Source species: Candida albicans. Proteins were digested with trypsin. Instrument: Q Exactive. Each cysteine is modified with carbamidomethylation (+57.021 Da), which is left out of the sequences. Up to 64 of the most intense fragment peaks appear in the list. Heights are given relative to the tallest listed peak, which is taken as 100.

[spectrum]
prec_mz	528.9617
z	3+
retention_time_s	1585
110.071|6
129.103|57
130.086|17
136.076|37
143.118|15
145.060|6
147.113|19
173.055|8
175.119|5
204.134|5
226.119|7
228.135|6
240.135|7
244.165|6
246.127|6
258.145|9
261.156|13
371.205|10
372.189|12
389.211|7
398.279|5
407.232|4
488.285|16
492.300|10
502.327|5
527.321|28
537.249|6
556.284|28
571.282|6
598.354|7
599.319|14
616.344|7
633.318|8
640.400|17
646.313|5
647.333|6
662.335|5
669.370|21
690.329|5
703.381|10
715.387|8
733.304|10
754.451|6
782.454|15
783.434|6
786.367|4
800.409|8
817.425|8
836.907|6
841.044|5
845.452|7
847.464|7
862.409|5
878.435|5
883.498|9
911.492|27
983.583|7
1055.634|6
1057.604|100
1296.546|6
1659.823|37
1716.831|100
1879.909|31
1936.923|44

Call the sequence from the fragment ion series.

With m/z 528.9617 and charge 3+, the precursor has a neutral mass of 1583.863 Da.

y-ion series, C-terminus onward, starting at 19.018 (water plus a proton):
y1 147.113: +128.095 = K
y2 261.156: +114.043 = N
y3 389.211: +128.055 = Q
y4 488.285: +99.074 = V
y5 616.344: +128.059 = Q
y6 703.381: +87.037 = S
y7 817.425: +114.044 = N
Step from the last y ion to MH+: 767.45 = an unresolved gap

In the b series, reading runs from the N-terminus and begins at a proton (1.007):
b? 398.279: +397.272 = an unresolved gap
b? 527.321: +129.042 = E
b? 640.400: +113.079 = L/I

From b 640.400, y 817.425 and the neutral mass: 128.05 = Q

What the steps support is (397.272 Da)ELQNSQVQNK; they leave the rest open. Each L may be isoleucine.

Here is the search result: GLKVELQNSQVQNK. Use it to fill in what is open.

Gap 397.272 -> GLKV (397.269)
The peptide's calculated mass is 1583.863 Da.

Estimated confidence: 99%
Explained peaks: 147.113 y1 | 261.156 y2 | 389.211 y3 | 488.285 y4 | 616.344 y5 | 703.381 y6 | 817.425 y7 | 398.279 b4 | 527.321 b5 | 640.400 b6 | 129.103 y1-H2O | 130.086 y1-NH3 | 371.205 y3-H2O | 372.189 y3-NH3 | 599.319 y5-NH3 | 143.118 a2